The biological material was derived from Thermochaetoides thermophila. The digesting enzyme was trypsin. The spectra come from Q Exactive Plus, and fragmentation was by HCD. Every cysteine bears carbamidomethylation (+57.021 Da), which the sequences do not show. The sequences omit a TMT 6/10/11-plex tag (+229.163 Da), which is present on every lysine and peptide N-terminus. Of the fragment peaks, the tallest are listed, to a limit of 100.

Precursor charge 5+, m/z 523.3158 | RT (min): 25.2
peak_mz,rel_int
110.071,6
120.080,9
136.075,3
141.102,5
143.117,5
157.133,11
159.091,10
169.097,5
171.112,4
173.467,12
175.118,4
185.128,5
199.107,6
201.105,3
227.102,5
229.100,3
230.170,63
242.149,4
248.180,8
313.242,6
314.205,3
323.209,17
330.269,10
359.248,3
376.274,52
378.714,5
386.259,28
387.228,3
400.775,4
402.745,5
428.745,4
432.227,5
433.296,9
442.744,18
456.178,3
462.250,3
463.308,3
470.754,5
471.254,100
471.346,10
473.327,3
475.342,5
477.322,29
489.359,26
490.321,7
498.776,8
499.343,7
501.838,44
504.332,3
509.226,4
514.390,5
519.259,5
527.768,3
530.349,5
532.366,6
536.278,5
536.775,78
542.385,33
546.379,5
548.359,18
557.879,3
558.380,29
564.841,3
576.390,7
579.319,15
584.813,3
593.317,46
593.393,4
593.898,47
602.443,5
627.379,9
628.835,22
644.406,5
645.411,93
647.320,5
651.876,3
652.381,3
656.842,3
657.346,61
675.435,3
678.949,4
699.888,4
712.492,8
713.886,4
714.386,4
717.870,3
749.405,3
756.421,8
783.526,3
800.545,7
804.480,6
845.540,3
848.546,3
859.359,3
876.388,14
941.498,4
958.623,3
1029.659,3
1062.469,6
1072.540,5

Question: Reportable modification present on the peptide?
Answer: No modifications to list.

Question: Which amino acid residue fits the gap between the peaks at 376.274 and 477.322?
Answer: The gap is 101.048, which matches threonine (T), residue mass 101.048.

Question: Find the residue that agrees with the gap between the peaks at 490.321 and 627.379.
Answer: The peaks are 137.058 apart, matching histidine (H) with residue mass 137.059.

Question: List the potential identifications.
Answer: FIHEQGMLAGIAIKPATK
Probability: 99%

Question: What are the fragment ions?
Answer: [(110.071, "immonium H"), (120.080, "immonium F"), (141.102, "int PA-CO"), (143.117, "int GI-CO"), (157.133, "int LA-CO"), (169.097, "int PA"), (171.112, "int GI"), (185.128, "int LA"), (230.170, "intact tag"), (242.149, "int LAG"), (314.205, "y4-H2O++"), (323.209, "y4++"), (359.248, "y1-NH3+"), (376.274, "y1+"), (378.714, "b4++"), (442.744, "b5++"), (462.250, "b6-H2O++"), (471.254, "b6++"), (471.346, "int IK"), (477.322, "y2+"), (490.321, "b2+"), (501.838, "y5++"), (527.768, "b7-H2O++"), (530.349, "y3-H2O+"), (536.775, "b7++"), (542.385, "int AIK"), (548.359, "y3+"), (558.380, "y6++"), (593.317, "b8++"), (593.898, "y7++"), (627.379, "b3+"), (628.835, "b9++"), (645.411, "y4+"), (657.346, "b10++"), (678.949, "y9++"), (713.886, "b11++"), (714.386, "b11++ 13C"), (749.405, "b12++"), (756.421, "b4+"), (941.498, "b6+"), (1072.540, "b7+")]

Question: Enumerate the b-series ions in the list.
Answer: b2, b3, b4, b5, b6, b7, b8, b9, b10, b11 and b12.